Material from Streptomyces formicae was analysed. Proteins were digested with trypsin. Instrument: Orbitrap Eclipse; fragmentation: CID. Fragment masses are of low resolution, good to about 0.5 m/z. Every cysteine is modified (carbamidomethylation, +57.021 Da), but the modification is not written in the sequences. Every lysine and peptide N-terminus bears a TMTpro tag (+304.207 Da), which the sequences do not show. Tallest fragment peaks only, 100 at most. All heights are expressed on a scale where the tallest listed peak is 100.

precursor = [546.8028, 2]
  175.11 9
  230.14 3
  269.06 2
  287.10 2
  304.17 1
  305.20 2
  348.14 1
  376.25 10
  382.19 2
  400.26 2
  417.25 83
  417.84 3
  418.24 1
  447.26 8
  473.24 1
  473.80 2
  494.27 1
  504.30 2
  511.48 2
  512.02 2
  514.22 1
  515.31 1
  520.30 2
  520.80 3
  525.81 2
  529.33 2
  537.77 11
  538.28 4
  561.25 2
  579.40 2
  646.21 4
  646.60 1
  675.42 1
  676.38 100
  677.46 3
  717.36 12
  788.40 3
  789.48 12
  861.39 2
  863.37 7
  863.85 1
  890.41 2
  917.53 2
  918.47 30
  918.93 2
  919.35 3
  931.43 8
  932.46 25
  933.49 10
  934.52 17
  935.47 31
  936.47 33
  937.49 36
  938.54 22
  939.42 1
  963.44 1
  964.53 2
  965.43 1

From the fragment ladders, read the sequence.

With a charge of 2+, the precursor at m/z 546.8028 amounts to 1091.591 Da as a neutral molecule.

For the y series, read from the C-terminus and start from water plus a proton (19.018):
y1 175.11: +156.09 = R
y2 304.17: +129.06 = E
y3 417.25: +113.08 = L/I
y 646.21: +228.96 = possibly D + N, or Q + T (order not shown)
y 717.36: +71.15 = A
Subtract the last y ion from the whole peptide (MH+): 375.24 = A with the terminal +304.21

b ladder (N-terminus first), start = proton (1.007):
b1 376.25: +375.24 = A with the terminal +304.21
b2 447.26: +71.01 = A
b 561.25: +113.99 = a mass that would fit N, or G + G
b 676.38: +115.13 = D
b 789.48: +113.10 = L/I
b 918.47: +128.99 = E
From the last b ion up to MH+ less water: 156.12 = R

Combined: AA[113.99]DLER. These steps give only the mass of each gap. Any L could be I.

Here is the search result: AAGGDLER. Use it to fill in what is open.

The gap of 113.99 is GG, calculated 114.043.
Total: 1091.590 Da calculated, 1091.591 Da from the precursor.

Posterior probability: 99%
Matched peaks: 676.38 = b5; 417.25 = y3; 918.47 = b7; 717.36 = y7; 789.48 = b6; 537.77 = precursor-H2O++; 376.25 = b1; 175.11 = y1; 447.26 = b2; 646.21 = y6; 677.46 = b5 iso1; 561.25 = b4; 287.10 = y2-NH3; 304.17 = y2